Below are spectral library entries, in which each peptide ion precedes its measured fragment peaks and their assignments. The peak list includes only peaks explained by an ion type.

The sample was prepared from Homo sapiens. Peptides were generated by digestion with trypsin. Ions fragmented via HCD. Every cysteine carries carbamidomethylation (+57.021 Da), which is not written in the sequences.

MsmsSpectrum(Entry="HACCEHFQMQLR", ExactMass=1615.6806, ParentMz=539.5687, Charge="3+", data={101.072: (3, "imm(Q)"), 110.072: (100, "imm(H)"), 120.081: (13, "imm(F)"), 133.043: (6, "imm(C(cam))"), 158.093: (3, "y1-NH3"), 175.119: (15, "y1"), 181.109: (12, "a2"), 209.104: (21, "b2"), 232.076: (3, "int. AC"), 288.203: (3, "y2"), 338.183: (13, "y5++"), 398.136: (14, "b6++"), 416.263: (4, "y3"), 471.672: (3, "b7++"), 480.249: (5, "y7++"), 535.701: (4, "b8++"), 547.303: (16, "y4"), 630.215: (4, "a5"), 658.210: (17, "b5"), 658.337: (6, "y5-NH3"), 675.362: (26, "y5"), 704.800: (6, "y10++"), 740.318: (13, "y11++"), 822.430: (30, "y6"), 959.490: (5, "y7")})
ID confidence: confident, 99%

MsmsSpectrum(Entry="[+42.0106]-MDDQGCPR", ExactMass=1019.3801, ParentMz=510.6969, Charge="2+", data={101.071: (12, "imm(Q)"), 104.053: (66, "imm(M)"), 112.087: (3, "imm(R-NH3)"), 133.043: (7, "imm(C(cam))"), 146.063: (99, "a1"), 174.058: (88, "b1"), 175.119: (19, "y1"), 186.087: (4, "int. QG"), 203.066: (24, "int. DD-CO"), 231.061: (27, "int. DD"), 244.092: (7, "int. DQ"), 255.144: (23, "y2-NH3"), 261.090: (3, "a2"), 272.171: (85, "y2"), 289.085: (16, "b2"), 359.119: (9, "int. DDQ"), 404.113: (5, "b3"), 416.140: (4, "int. DDQG"), 432.201: (19, "y3"), 489.223: (100, "y4"), 589.189: (5, "b5"), 600.254: (25, "y5-NH3"), 617.281: (46, "y5"), 732.307: (32, "y6"), 829.324: (9, "y7-H2O"), 830.312: (5, "y7-NH3"), 847.334: (58, "y7")})
ID confidence: confident, 99%

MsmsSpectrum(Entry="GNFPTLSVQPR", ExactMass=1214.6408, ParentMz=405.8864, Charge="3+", data={120.081: (37, "imm(F)"), 144.078: (4, "a2"), 155.046: (15, "b2-NH3"), 159.113: (13, "int. SV-CO"), 171.113: (6, "int. PT-CO"), 172.072: (27, "b2"), 175.119: (22, "y1"), 181.097: (8, "int. PT-H2O"), 187.109: (5, "int. SV"), 199.109: (8, "int. PT"), 245.130: (13, "int. FP"), 255.145: (8, "y2-NH3"), 272.172: (66, "y2"), 319.138: (16, "b3"), 383.209: (8, "y3-NH3"), 400.231: (63, "y3"), 449.263: (18, "y8++"), 499.300: (42, "y4"), 586.333: (100, "y5"), 699.418: (40, "y6"), 800.463: (30, "y7")})
ID confidence: confident, 99%